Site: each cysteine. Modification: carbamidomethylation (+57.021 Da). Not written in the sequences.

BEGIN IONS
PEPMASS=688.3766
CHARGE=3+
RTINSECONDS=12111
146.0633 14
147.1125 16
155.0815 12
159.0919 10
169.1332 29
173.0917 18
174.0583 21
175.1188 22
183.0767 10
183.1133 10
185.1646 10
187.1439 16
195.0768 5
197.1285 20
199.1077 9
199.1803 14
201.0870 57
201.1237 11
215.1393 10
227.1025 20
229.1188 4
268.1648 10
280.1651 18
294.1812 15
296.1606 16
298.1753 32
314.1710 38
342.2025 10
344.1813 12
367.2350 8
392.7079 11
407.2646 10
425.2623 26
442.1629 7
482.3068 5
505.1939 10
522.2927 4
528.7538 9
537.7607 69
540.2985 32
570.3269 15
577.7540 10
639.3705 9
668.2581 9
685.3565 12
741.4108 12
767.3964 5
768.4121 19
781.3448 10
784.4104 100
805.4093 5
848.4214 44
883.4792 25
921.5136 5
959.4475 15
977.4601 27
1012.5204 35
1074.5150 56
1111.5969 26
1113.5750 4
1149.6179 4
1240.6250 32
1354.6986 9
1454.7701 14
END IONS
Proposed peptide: EALVPVTIEVEVPFDLHR (almost certain)
Elemental formula: C95H151N23O28 | Precursor error: -0.9 ppm | Explained intensity: 53% | Bond coverage: 11 of 17 | Protein match: Vigilin (HDLBP, Q00341) | Position in protein: 968-985
Matched peaks: 784.41 [y6], 201.09 [b2], 314.17 [b3], 1012.52 [y8], 1240.63 [y10], 298.18 [internal PVT], 169.13 [internal VP-CO], 1111.60 [y9], 425.26 [y3], 883.48 [y7], 175.12 [y1], 197.13 [internal VP], 768.41 [y13-H2O(2+)], 173.09 [a2], 280.17 [internal PVT-H2O], 296.16 [b3-H2O], 187.14 [internal TI-CO], 1454.77 [y12], 344.18 [y5(2+)], 392.71 [y6(2+)], 201.12 [internal VT], 183.08 [b2-H2O], 215.14 [internal TI], 183.11 [internal VT-H2O], 342.20 [internal IEV], 639.37 [internal PVTIEV], 229.12 [internal EV]

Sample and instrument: This sample is of Homo sapiens origin. Experimental condition: material: colon mucosa biopsy (sigmoid); clinical group: ulcerative colitis (non-inflamed tissue); method: nanoLC C18, Q Exactive Plus, positive DDA, label-free. Frag. method: HCD.